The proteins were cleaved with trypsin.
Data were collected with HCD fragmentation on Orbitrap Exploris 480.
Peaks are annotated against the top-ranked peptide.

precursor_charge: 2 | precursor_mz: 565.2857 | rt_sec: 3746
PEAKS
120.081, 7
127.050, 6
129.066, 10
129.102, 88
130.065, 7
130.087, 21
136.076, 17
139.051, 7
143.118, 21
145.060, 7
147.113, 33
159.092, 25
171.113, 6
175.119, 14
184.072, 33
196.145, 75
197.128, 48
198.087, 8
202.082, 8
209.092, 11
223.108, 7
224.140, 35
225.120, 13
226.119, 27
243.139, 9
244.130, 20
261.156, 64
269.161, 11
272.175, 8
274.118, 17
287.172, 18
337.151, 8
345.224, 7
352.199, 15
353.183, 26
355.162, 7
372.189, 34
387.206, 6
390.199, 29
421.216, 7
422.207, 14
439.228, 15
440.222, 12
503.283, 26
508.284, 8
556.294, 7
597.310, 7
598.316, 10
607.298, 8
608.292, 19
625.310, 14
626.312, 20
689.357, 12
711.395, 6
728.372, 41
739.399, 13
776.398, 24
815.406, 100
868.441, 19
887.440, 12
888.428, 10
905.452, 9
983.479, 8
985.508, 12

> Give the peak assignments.
175.119	y1 +R
345.224	y3 +GI
508.284	y4 +Y
728.372	y6 +YG
815.406	y7 +S
985.508	y9 +GL
145.060	b2 +GS
202.082	b3 +G
127.050	b2-H2O
184.072	b3-H2O
136.076	imm Y

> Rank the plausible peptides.
GSGLSYGYGIR (prob. 99%)

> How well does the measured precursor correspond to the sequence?
m/z calculated: 565.2855. Resulting error: +0.4 ppm.

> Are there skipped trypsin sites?
No site was missed.

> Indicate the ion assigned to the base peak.
The peak at m/z 815.406 is assigned to y7, which represents the last 7 residues (SYGYGIR), charge 1+.